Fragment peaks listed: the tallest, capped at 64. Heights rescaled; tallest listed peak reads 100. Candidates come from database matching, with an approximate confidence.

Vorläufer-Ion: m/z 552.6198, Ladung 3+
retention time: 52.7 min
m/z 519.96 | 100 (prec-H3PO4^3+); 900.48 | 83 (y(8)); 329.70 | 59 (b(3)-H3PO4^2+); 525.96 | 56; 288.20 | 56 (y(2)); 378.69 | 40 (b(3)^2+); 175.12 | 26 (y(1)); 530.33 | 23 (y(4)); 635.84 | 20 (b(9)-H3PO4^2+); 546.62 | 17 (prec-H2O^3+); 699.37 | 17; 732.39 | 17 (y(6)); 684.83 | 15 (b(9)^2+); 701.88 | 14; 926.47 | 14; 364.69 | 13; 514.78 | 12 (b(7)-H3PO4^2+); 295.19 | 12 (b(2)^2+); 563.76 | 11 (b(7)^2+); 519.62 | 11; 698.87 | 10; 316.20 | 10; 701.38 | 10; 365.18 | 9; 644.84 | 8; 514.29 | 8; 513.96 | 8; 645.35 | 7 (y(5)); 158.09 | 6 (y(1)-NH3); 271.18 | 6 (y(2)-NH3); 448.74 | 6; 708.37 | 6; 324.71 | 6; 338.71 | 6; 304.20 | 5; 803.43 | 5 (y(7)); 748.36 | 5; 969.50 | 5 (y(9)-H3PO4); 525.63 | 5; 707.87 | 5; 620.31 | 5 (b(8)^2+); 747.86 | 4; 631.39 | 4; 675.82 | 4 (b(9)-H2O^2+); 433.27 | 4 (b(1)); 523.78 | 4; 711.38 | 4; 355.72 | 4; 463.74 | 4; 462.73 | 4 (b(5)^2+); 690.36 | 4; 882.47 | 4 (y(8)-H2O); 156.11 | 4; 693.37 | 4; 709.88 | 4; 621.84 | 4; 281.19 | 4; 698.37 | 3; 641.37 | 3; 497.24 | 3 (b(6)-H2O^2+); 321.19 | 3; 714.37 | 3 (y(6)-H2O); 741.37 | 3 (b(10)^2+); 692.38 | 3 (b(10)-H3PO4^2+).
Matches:
#1 (+304.21)-QRS(+79.97)PASDLELR: near certain
Molecular formula: C60[13C]7H116N19[15N]2O25P | Matched intensity: 66% | Bond coverage: 10 of 10 | Precursor neutral mass: 1654.838 Da | Stretches of unproven order: none

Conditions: The sample was obtained from Homo sapiens. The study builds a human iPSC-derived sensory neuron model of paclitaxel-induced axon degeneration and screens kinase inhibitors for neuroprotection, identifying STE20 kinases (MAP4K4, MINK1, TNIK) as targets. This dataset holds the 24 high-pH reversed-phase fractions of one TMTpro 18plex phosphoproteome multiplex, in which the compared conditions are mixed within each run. Recorded for this sample: run type: fraction series; extract: Fe-NTA phosphopeptide enrichment; fraction: 9. The sample was digested using trypsin. The instrument in this experiment was Orbitrap Ascend; ions were fragmented by HCD.